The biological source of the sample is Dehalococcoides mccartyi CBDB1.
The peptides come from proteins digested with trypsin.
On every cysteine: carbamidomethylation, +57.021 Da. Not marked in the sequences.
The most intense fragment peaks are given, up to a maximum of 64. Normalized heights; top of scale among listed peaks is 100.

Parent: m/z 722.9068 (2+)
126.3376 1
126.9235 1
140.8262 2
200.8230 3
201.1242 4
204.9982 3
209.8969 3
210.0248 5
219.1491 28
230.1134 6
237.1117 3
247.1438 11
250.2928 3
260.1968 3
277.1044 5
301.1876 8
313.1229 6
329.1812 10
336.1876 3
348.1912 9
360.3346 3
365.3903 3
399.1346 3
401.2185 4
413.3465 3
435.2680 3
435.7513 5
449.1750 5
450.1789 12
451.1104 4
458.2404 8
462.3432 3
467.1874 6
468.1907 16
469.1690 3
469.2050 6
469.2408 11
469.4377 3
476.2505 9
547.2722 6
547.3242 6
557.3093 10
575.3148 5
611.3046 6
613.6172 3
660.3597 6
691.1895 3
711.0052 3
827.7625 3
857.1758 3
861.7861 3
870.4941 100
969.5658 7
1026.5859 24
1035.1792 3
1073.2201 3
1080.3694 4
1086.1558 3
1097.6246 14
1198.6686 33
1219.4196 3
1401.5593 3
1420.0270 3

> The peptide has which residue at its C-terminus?
Lysine (K)

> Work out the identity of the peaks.
201.1242 is int. VT, 219.1491 is a2, 230.1134 is int. TAG, 247.1438 is b2, 260.1968 is y2, 329.1812 is int. VTAG, 348.1912 is b3, 401.2185 is b4-H2O, 435.7513 is y8(2+), 458.2404 is b5-H2O, 476.2505 is b5, 547.2722 is y5, 547.3242 is a6, 557.3093 is b6-H2O, 575.3148 is b6, 611.3046 is int. PIIGDD, 660.3597 is y6, 870.4941 is y8, 969.5658 is y9, 1026.5859 is y10, 1097.6246 is y11, 1198.6686 is y12

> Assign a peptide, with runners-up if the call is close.
  FVTAGVPIIGDDIK (confidence 0.99)

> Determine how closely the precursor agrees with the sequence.
The calculated m/z equals 722.9059; accordingly, the error equals +1.2 ppm.